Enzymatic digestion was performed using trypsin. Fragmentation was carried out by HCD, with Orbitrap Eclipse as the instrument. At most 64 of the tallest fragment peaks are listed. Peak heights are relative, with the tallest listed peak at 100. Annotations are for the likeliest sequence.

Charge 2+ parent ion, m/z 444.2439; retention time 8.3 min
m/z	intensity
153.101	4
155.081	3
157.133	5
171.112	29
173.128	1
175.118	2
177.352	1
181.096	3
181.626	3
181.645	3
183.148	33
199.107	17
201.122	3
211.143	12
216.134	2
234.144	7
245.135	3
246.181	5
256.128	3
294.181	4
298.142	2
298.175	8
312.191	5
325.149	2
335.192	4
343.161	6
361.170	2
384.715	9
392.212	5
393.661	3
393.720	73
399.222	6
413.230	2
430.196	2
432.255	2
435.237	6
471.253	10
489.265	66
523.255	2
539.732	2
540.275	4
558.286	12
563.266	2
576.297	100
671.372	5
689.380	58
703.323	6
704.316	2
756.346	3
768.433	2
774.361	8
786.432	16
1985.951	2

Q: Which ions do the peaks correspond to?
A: y2 +SK (234.14); y3 +T (335.19); y4 +G (392.21); y5 +P (489.27); y5++ (245.14); y6 +S (576.30); y7 +I (689.38); y8 +P (786.43); y8++ (393.72); b2 +TP (199.11); b3 +I (312.19); b4 +S (399.22); y2-H2O (216.13); y5-H2O (471.25); y6-H2O (558.29); y7-H2O (671.37); y8-H2O++ (384.72); b2-H2O (181.10); b3-H2O (294.18); a2 (171.11); precursor-H2O++ (435.24); internal PG (155.08); internal IS-CO (173.13); internal PI-CO (183.15); internal IS (201.12); internal PI (211.14); internal PGT (256.13); internal PIS (298.18); internal SPGT (343.16)

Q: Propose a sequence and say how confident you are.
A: TPISPGTSK 99%

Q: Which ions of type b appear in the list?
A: b2, b3 and b4.

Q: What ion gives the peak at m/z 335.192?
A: The peak at m/z 335.192 comes from y3, that is, the last 3 residues (TSK), charge 1+.

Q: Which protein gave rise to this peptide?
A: Syntaxin VAM3 (VAM3, Q12241), residues 120 to 128.

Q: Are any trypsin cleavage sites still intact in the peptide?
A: Missed sites: 0.